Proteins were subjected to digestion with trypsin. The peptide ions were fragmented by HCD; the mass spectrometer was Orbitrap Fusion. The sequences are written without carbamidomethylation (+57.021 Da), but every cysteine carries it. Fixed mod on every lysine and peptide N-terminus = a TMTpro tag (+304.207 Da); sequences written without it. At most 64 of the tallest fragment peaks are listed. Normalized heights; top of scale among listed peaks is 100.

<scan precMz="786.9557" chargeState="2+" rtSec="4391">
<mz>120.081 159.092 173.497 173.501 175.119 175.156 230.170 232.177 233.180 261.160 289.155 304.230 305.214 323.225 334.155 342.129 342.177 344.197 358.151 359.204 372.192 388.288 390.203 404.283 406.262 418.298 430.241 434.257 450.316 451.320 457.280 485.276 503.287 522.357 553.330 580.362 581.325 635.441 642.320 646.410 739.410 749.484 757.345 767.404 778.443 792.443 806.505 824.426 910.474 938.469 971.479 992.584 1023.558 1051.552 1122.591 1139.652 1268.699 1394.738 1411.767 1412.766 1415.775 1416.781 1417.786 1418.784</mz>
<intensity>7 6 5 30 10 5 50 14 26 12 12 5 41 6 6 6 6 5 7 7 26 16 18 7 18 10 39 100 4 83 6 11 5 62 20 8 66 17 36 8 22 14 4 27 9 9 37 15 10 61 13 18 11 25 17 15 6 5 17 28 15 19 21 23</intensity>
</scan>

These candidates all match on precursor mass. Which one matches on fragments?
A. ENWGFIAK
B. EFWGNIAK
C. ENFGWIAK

Answer: B
Number of matched b and y ions: 8 for A, 14 for B and 8 for C.

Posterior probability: 99%
Peak identities: y1 = 451.320, y2 = 522.357, y3 = 635.441, y4 = 749.484, y5 = 806.505, y6 = 992.584, y7 = 1139.652, b1 = 434.257, b2 = 581.325, b3 = 767.404, b4 = 824.426, b5 = 938.469, b6 = 1051.552, b7 = 1122.591, a1 = 406.262, a2 = 553.330, a3 = 739.410, a5 = 910.474, a6 = 1023.558, precursor-17^2 = 778.443, int(FW) = 334.155, int(WGN) = 358.151, imm(F) = 120.081, imm(W) = 159.092, whole tag = 305.214